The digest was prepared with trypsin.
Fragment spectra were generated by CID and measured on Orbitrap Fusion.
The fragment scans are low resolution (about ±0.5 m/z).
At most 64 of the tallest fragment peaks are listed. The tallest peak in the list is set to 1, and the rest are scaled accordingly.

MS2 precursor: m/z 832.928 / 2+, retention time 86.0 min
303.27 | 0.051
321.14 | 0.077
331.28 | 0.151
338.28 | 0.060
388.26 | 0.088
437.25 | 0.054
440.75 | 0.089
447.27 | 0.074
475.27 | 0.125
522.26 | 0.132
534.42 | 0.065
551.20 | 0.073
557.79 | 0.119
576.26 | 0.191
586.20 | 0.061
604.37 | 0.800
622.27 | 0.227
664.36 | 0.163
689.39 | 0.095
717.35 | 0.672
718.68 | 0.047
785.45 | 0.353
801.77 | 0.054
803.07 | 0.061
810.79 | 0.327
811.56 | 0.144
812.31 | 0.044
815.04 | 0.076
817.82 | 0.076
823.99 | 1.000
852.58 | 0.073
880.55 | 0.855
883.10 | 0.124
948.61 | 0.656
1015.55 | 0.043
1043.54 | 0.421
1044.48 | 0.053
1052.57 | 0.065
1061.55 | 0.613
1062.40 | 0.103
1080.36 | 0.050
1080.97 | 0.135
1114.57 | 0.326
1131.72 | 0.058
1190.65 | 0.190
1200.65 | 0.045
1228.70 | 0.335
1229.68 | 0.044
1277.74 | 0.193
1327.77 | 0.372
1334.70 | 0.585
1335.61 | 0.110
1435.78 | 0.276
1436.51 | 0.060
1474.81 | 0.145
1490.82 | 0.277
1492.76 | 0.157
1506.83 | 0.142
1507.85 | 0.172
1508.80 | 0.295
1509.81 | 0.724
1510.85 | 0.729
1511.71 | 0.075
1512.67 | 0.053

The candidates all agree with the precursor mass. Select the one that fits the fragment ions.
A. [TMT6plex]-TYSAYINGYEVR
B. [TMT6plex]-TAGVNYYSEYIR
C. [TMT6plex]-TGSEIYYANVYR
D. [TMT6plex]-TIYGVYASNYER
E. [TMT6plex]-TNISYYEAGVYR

Result: C, [TMT6plex]-TGSEIYYANVYR.

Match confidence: 0.99
Annotated peaks: {"y2": 338.28, "y3": 437.25, "y5": 622.27, "y6": 785.45, "y7": 948.61, "y8": 1061.55, "y9": 1190.65, "y10": 1277.74, "y11": 1334.70, "b1": 331.28, "b2": 388.26, "b3": 475.27, "b4": 604.37, "b5": 717.35, "b6": 880.55, "b7": 1043.54, "b8": 1114.57, "b9": 1228.70, "b10": 1327.77, "b11": 1490.82, "y2-NH3": 321.14, "y4-NH3": 534.42, "a1": 303.27, "a3": 447.27, "a5": 689.39, "a6": 852.58, "a7": 1015.55, "a9": 1200.65, "precursor-H2O 2+": 823.99, "y8 13C": 1062.40, "b9 13C": 1229.68, "y11 13C": 1335.61}